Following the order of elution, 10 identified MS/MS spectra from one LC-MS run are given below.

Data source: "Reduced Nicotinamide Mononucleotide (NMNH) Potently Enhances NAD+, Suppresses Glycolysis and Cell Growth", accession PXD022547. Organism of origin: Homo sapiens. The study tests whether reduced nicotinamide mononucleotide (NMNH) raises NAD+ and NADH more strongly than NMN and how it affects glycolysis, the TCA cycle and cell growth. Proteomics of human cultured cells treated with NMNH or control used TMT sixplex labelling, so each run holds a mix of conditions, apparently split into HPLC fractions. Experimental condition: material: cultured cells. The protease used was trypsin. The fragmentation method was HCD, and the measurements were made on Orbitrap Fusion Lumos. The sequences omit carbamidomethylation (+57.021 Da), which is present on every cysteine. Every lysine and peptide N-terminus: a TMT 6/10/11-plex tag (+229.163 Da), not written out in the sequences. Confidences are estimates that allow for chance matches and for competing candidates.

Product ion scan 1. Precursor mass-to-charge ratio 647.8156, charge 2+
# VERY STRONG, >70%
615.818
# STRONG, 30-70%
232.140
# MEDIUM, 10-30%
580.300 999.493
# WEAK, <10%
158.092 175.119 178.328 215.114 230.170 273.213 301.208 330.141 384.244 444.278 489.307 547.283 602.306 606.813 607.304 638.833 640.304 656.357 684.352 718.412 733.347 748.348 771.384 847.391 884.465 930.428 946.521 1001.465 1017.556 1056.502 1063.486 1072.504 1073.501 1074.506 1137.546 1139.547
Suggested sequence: AM[Oxidation]NGESLDGR - near certain, 99%
Fragment annotation:
158.092 y1-NH3
175.119 y1
215.114 y2-NH3
230.170 whole tag
232.140 y2
273.213 a1
301.208 b1
330.141 y3-NH3
384.244 b2-CH4SO
547.283 y5
615.818 parent-CH4SO²⁺
684.352 b5-CH4SO
733.347 y7
748.348 b5
771.384 b6-CH4SO
847.391 y8
884.465 b7-CH4SO
930.428 y9-CH4SO
999.493 b8-CH4SO
1063.486 b8

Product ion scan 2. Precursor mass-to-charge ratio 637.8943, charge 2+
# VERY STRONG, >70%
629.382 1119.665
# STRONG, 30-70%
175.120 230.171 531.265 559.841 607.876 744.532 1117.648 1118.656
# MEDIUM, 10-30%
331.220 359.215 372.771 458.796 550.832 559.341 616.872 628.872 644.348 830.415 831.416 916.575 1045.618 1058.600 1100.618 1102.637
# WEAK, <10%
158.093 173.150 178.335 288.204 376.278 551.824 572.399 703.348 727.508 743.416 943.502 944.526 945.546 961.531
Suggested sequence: EGDIVKR - near certain, 98%
Fragment annotation:
158.093 y1-NH3
175.120 y1
230.171 whole tag
331.220 a1
359.215 b1
372.771 y4²⁺
458.796 y6²⁺
531.265 b3
629.382 parent-NH3²⁺
644.348 b4
727.508 y4-NH3
743.416 b5
744.532 y4
916.575 y6

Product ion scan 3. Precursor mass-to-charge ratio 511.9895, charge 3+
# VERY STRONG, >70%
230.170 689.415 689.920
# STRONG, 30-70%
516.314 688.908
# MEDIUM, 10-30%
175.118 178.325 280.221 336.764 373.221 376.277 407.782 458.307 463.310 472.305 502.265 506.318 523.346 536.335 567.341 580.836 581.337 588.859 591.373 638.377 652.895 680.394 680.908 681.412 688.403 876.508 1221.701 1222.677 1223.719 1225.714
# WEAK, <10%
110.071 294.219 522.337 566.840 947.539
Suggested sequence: KLNEQSK - very likely, 90%
Fragment annotation:
230.170 whole tag
294.219 b1²⁺
376.277 y1
407.782 b3²⁺
463.310 y2
472.305 b4²⁺
506.318 parent-NH3³⁺
536.335 b5²⁺
591.373 y3
947.539 y6

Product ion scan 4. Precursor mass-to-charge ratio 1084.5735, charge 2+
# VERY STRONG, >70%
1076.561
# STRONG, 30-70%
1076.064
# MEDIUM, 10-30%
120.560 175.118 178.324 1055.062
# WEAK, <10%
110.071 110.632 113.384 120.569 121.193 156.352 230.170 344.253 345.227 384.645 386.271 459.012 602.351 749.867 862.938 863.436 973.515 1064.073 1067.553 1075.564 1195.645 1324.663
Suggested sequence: RSELEEQQMHLNVGLR - very likely, 90%
Fragment annotation:
110.071 H immonium
175.118 y1
230.170 whole tag
345.227 y3
386.271 b1
602.351 b3
862.938 b12²⁺
863.436 b12²⁺+i
973.515 b6
1075.564 parent-H2O²⁺
1076.064 parent-NH3²⁺
1195.645 y10
1324.663 y11

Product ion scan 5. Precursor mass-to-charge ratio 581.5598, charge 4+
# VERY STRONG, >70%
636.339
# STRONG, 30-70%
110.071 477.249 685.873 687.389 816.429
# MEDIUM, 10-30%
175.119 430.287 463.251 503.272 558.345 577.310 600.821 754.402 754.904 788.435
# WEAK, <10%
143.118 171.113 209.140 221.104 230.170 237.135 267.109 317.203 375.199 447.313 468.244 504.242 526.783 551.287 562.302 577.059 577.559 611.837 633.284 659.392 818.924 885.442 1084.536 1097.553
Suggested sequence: SLQEEHVAVAQLREEAER - near certain, 99%
Fragment annotation:
110.071 H immonium
143.118 int(VA-CO)
171.113 int(VA)
175.119 y1
209.140 int(HV-CO)
230.170 whole tag
237.135 int(HV)
267.109 int(EH)
317.203 b1
375.199 y3
430.287 b2
468.244 b6-H2O²⁺
477.249 b6²⁺
503.272 y13³⁺
504.242 y4
526.783 b7²⁺
551.287 y9²⁺
558.345 b3
562.302 b8²⁺
577.059 parent-H2O⁴⁺
577.310 parent-NH3⁴⁺
577.559 parent-NH3⁴⁺+i
600.821 y10²⁺
611.837 b9²⁺
633.284 y5
636.339 y11²⁺
659.392 a4
685.873 y12²⁺
687.389 b4
754.402 y13²⁺
754.904 y13²⁺+i
788.435 a5
816.429 b5
818.924 y14²⁺
885.442 y7-NH3
1084.536 y9-NH3

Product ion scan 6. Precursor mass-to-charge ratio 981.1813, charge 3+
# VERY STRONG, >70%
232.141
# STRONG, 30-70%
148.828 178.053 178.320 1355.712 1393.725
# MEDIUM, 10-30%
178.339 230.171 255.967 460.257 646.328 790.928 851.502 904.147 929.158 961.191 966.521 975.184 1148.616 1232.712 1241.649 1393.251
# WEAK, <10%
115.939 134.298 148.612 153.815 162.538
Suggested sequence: TEADAEKTFEEKQGTEIDGR - very likely, 90%
Fragment annotation:
230.171 whole tag
232.141 y2
460.257 b2
646.328 b4
790.928 b10²⁺
975.184 parent-H2O³⁺
1148.616 y16²⁺
1241.649 b16²⁺
1355.712 b18²⁺

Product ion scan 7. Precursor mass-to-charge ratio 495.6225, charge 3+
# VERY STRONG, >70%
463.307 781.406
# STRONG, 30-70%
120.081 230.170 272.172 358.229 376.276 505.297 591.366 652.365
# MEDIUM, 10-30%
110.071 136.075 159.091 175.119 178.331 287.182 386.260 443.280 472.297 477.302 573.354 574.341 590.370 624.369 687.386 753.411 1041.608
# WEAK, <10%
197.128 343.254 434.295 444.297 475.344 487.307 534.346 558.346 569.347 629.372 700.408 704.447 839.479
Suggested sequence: QFFEIQSK - near certain, 99%
Fragment annotation:
120.081 F immonium
230.170 whole tag
287.182 y3-H2O²⁺
358.229 b1
376.276 y1
463.307 y2
477.302 a2
505.297 b2
573.354 y3-H2O
574.341 y3-NH3
591.366 y3
624.369 a3
652.365 b3
704.447 y4
753.411 a4
781.406 b4

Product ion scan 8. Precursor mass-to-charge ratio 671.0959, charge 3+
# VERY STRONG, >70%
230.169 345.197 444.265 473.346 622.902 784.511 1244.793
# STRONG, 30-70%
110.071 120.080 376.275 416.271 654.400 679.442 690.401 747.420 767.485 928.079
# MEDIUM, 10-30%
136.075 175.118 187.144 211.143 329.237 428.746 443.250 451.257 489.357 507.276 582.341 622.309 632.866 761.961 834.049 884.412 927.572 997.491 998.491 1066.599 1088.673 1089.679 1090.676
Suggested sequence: DVPLLPSDVKLK - near certain, 99%
Fragment annotation:
211.143 int(PL)
230.169 whole tag
345.197 b1
376.275 y1
416.271 a2
444.265 b2
473.346 y4²⁺
489.357 y2
622.902 y7²⁺
654.400 b4
679.442 y8²⁺
761.961 b10²⁺
767.485 b5
784.511 y10²⁺
834.049 y11²⁺
1066.599 b8
1244.793 y7

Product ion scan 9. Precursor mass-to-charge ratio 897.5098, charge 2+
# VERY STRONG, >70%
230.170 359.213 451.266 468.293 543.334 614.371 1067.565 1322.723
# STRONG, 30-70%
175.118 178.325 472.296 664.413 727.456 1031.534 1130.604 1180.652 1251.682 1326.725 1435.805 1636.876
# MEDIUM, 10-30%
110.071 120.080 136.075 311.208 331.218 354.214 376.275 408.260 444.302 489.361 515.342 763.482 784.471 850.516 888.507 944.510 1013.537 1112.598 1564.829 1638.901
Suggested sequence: ELAALGCSVPVPPVR - near certain, 99%
Fragment annotation:
175.118 y1
230.170 whole tag
331.218 a1
354.214 y3-NH3
359.213 b1
444.302 a2
451.266 y4-NH3
468.293 y4
472.296 b2
515.342 a3
543.334 b3
614.371 b4
664.413 y6
727.456 b5
763.482 y7
784.471 b6
850.516 y8
888.507 parent-H2O²⁺
944.510 b7
1013.537 b8-H2O
1031.534 b8
1067.565 y10
1112.598 b9-H2O
1130.604 b9
1180.652 y11
1251.682 y12
1322.723 y13
1326.725 b11
1435.805 y14

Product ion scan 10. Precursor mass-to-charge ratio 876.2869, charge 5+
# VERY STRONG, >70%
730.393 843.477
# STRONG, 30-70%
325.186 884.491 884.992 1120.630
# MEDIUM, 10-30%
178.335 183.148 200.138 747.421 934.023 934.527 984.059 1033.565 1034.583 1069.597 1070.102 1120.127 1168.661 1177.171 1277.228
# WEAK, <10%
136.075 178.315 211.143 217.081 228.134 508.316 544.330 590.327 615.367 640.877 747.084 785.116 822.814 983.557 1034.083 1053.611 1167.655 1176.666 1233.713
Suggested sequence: VGSAADIPINISETDLSLLTATVVPPSGREEPCLLKR - very likely, 90%
Fragment annotation:
183.148 int(IP-CO)
200.138 int(IN-CO)
211.143 int(IP)
217.081 int(SE)
228.134 int(IN)
325.186 int(PIN)
508.316 y6²⁺
544.330 b4
615.367 b5
730.393 b6
747.084 y18³⁺
747.421 y18³⁺+i
843.477 b7
884.491 y13²⁺
884.992 y13²⁺+i
934.023 y14²⁺
934.527 y14²⁺+i
983.557 y15²⁺
984.059 y15²⁺+i
1034.083 y16²⁺
1053.611 b9
1069.597 y17²⁺
1070.102 y17²⁺+i
1120.127 y18²⁺
1120.630 y18²⁺+i
1167.655 b10
1176.666 y19²⁺
1177.171 y19²⁺+i